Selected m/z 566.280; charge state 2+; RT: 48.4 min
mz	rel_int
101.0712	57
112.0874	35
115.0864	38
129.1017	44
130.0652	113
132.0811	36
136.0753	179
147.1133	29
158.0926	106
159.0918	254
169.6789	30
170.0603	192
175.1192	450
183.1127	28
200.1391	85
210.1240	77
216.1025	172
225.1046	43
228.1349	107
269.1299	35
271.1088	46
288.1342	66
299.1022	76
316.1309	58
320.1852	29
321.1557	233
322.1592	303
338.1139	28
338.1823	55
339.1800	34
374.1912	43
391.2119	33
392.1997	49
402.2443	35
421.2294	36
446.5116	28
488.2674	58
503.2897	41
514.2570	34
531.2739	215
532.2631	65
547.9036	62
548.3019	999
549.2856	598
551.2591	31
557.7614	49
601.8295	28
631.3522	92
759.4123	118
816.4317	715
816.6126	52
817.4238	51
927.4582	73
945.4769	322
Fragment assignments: 175.12: y1 +R, 402.24: y3 +VQ, 503.29: y4 +T, 631.35: y5 +Q, 759.41: y7 +GA, 816.43: y8 +G, 945.48: y9 +E, 316.13: b2 +WE, 158.09: y1-NH3, 927.46: y9-H2O, 288.13: a2, 101.07: Imm-Q, 112.09: Imm-R-NH3, 159.09: Imm-W
Best candidate: WEGGAQTVQR (prob. 99%)
Calculated monoisotopic mass: 1130.5469 Da
Matched intensity: 35%
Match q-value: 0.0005
Protein match: Large ribosomal subunit protein uL2m (RML2, P32611)
Protein positions: 160-169

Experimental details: Sample from Saccharomyces cerevisiae. Experimental condition: material: mitochondria. The enzyme used for digestion was trypsin. Recorded on Orbitrap Exploris 480.